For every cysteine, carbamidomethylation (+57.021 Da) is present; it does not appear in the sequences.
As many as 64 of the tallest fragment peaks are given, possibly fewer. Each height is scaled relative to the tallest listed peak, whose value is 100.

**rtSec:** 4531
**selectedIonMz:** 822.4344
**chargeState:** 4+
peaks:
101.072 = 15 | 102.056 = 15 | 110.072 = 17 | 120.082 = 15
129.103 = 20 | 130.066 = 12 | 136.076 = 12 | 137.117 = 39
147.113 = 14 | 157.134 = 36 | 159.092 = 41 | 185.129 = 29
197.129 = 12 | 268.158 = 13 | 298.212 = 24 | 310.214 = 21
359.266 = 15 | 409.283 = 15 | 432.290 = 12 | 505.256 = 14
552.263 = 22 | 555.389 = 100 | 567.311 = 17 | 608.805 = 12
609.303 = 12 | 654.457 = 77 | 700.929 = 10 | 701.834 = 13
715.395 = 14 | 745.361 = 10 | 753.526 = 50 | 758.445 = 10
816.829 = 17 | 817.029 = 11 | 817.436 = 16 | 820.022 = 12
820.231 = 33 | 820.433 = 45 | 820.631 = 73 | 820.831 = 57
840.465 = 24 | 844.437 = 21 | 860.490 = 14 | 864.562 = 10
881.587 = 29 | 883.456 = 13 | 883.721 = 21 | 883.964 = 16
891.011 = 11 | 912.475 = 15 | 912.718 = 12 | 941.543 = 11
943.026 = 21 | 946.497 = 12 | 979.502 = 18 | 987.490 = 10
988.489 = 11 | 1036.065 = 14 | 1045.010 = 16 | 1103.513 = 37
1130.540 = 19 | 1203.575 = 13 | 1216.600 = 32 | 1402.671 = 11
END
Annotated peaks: 101.072 immonium Q, 102.056 immonium E, 129.103 y1-H2O, 136.076 immonium Y, 147.113 y1, 159.092 immonium W, 197.129 int VP, 310.214 int PVL, 359.266 y3, 409.283 int VPVL, 505.256 b4, 552.263 b10(2+), 555.389 y5, 608.805 b11(2+), 609.303 b11(2+) isotope, 654.457 y6, 701.834 b12(2+), 715.395 b6, 745.361 b13(2+), 753.526 y7, 844.437 b7, 864.562 y8-NH3, 881.587 y8, 883.456 b8-H2O, 943.026 y17(2+), 987.490 b17(2+), 988.489 b9, 1036.065 y18(2+), 1045.010 b18(2+), 1103.513 b10, 1130.540 b20-NH3(2+), 1203.575 b21(2+), 1216.600 b11, 1402.671 b12
Plausible peptides: {"GYRQPLEGSDLWSLNKEDTSEQVVPVLVK": "confident, 99%"}
Elemental formula: C146H232N38O48 | Bonds covered: 16 of 28 | Organism: Homo sapiens

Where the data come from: Organism of origin: Homo sapiens. Protein cleavage by trypsin. Acquired with HCD fragmentation.